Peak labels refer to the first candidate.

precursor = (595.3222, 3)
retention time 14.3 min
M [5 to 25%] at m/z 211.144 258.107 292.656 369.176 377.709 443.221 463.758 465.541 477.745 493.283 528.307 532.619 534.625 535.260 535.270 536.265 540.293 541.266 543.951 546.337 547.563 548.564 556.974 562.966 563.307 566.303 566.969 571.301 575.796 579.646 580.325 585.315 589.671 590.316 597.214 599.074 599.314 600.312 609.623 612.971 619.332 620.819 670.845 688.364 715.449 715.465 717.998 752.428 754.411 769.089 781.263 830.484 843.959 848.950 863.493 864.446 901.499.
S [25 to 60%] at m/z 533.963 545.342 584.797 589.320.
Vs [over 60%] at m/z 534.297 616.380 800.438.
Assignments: b7++ (377.709), b9++ (477.745), y5-NH3+ (528.307), y15+++ (533.963), y15+++ isotope (534.297), b10++ (535.260), y5+ (545.342), b11-H2O++ (575.796), b11++ (584.797), prec-H2O+++ (589.320), y6+ (616.380), b13++ (670.845), y7+ (715.449), b7+ (754.411), y15++ (800.438), y8+ (830.484), y16++ (843.959), y9+ (901.499)
Best candidate: PSPKESKEADVATVRLG (0.99)
Molecular formula: C76H130N22O27
Monoisotopic mass: 1782.9476 Da
Precursor mass error: -1.6 ppm
Matched intensity: 56%
Cleavages seen: 9 of 16
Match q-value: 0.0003
Protein match: Secretogranin-1 (Chgb, P16014)
Taxon: Mus musculus
Precursor neutral mass: 1782.945 Da
Residues whose order the peaks leave open: P3-K7, V14-G17

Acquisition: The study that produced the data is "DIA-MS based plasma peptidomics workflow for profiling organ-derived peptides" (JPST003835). The biological material was derived from Mus musculus. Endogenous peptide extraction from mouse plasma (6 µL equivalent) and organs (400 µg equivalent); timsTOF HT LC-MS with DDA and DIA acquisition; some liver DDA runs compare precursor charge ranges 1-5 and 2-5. Experimental condition: material: hippocampus; extract: endogenous peptide extract. The peptides under study were measured in the absence of a protease digestion step. MS instrument: timsTOF HT.